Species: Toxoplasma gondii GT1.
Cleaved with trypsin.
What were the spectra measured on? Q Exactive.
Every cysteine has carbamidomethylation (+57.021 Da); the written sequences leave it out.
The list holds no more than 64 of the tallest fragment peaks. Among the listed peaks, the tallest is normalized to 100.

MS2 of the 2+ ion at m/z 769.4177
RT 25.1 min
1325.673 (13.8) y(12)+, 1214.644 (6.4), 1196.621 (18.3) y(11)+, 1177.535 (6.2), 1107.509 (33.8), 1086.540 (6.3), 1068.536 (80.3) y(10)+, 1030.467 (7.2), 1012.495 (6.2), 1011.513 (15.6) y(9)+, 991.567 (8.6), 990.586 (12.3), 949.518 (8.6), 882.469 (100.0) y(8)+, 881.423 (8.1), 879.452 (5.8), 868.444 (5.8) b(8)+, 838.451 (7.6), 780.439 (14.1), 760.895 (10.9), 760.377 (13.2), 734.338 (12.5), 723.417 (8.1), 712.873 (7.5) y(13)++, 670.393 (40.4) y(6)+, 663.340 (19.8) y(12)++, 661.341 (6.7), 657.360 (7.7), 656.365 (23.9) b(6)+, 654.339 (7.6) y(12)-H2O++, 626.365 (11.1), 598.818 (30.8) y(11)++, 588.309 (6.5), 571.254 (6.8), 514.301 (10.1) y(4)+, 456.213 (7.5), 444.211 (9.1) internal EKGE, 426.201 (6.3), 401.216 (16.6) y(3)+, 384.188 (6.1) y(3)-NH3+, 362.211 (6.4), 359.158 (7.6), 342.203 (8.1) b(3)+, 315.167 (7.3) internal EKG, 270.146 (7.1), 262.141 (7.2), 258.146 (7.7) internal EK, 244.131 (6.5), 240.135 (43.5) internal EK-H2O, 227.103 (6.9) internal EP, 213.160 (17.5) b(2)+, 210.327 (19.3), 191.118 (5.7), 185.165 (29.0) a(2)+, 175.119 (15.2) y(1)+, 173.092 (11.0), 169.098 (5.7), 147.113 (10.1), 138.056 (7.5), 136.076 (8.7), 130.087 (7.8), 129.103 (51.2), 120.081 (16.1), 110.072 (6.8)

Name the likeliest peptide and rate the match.
LVEKGEPDGVLPER 0.99